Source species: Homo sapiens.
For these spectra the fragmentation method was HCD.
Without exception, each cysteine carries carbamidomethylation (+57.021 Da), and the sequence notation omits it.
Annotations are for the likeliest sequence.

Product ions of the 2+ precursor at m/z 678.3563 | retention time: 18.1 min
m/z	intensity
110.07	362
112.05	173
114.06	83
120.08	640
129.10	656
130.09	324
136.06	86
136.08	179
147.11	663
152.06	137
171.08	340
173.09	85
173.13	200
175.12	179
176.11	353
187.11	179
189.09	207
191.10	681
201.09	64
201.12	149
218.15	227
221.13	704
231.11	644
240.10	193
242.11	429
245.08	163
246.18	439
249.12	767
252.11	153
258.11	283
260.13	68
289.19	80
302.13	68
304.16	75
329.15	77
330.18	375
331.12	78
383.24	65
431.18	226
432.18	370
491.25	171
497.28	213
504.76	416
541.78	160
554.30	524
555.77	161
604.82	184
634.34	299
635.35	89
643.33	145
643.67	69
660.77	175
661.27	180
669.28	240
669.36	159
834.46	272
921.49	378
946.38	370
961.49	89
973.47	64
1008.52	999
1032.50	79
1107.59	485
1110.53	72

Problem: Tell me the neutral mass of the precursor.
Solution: The calculation (m/z − 1.00728) × 2 returns 1354.698 Da.

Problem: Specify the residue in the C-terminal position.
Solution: Lysine, i.e. K.

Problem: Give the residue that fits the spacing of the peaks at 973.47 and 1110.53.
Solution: The observed gap, 137.06, agrees with the residue mass of histidine (H), 137.06.

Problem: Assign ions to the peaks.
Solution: H immonium at 110.07, F immonium at 120.08, y1-H2O at 129.10, y1-NH3 at 130.09, y1 at 147.11, int(TV-CO) at 173.13, int(VS) at 187.11, int(TV) at 201.12, a2 at 221.13, b2-H2O at 231.11, y2 at 246.18, b2 at 249.12, int(HN) at 252.11, b3-H2O at 330.18, y3 at 383.24, y4 at 497.28, y9²⁺ at 504.76, y10²⁺ at 554.30, b10²⁺ at 555.77, y11²⁺ at 604.82, y5 at 634.34, prec-H2O²⁺ at 669.36, y7 at 834.46, y8 at 921.49, b9 at 973.47, y9 at 1008.52, y10 at 1107.59, b10 at 1110.53

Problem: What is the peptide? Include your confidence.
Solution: FTVSSSLHNHVK
Chance of being right: 99%

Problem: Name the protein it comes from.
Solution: Zinc finger protein 121 (ZNF121, P58317), residues 293 to 304.

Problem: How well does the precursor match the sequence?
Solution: That is an error of -1.0 ppm, since the calculated m/z is 678.3570.